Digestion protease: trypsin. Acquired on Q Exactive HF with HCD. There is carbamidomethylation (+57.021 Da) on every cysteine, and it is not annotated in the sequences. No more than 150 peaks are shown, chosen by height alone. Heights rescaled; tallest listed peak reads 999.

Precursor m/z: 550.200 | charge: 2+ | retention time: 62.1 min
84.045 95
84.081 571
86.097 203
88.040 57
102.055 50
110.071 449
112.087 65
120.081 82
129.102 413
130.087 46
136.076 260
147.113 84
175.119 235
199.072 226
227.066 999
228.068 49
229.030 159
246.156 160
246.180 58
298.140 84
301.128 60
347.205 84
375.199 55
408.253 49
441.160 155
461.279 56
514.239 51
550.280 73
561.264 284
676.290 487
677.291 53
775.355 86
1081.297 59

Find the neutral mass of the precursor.
Mass (neutral) 1098.385 Da, computed as (m/z − 1.00728) × 2.

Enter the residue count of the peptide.
The peptide has 9 residues.

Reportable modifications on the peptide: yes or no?
Yes - acetylation on the N-terminus and phosphorylation on S1.

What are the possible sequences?
1. [Acetyl]-S[Phospho]DVDADEAR (confidence 99%)

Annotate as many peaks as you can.
E-H2O immonium (84.045), D immonium (88.040), E immonium (102.055), R-NH3 immonium (112.087), y(1) (175.119), b(2)-H3PO4 (227.066), b(2)-H3PO4 13C (228.068), y(2) (246.156), y(3) (375.199), b(4)-H3PO4 (441.160), y(5) (561.264), y(6) (676.290), y(6) 13C (677.291), y(7) (775.355)

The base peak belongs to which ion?
m/z 227.066 is b(2)-H3PO4: the first 2 residues (SD), charge 1+ after loss of phosphoric acid.

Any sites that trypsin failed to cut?
Missed cleavages: none.

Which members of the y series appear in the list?
y1, y2, y3, y5, y6 and y7.